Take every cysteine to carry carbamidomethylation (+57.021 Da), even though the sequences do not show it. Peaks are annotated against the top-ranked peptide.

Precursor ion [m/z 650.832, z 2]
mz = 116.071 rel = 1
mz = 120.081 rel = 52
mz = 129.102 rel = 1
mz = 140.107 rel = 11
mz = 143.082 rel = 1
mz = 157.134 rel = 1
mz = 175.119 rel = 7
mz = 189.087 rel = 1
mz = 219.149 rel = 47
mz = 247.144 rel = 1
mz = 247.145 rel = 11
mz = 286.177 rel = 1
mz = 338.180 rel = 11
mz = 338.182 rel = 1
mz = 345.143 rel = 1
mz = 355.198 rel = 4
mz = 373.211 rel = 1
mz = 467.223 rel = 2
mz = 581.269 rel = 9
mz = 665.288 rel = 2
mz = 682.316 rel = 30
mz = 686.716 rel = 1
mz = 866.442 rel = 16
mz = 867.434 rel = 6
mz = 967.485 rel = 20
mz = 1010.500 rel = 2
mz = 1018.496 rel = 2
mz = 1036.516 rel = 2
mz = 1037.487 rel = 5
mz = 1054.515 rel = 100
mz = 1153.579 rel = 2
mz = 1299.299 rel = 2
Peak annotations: y1 +R (175.119) | y2 +Y (338.182) | y3 +E (467.223) | y4 +N (581.269) | y5 +T (682.316) | y6 +K[+56.0262] (866.442) | y7 +T (967.485) | y8 +S (1054.515) | y9 +V (1153.579) | b2 +FV (247.144) | y5-NH3 (665.288) | y8-NH3 (1037.487) | a2 (219.149) | int(ST) (189.087) | int(TK[+56.0262]) (286.177) | int(TNE) (345.143) | int(STK[+56.0262]-H2O) (355.198) | int(STK[+56.0262]) (373.211) | Imm-F (120.081)
Best candidate: FVSTK[+56.0262]TNEYR
Match probability: 90%
Modified residues: propionylation on K5; Monoisotopic mass: 1299.6459 Da; Intensity explained: 85%; Bond coverage: 9 of 9; Measured neutral mass: 1299.649 Da; Residues whose order the peaks leave open: none

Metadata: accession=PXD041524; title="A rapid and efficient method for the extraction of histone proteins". Taxon: Saccharomyces cerevisiae. Protease for the digest: trypsin. The instrument in this experiment was Q Exactive HF.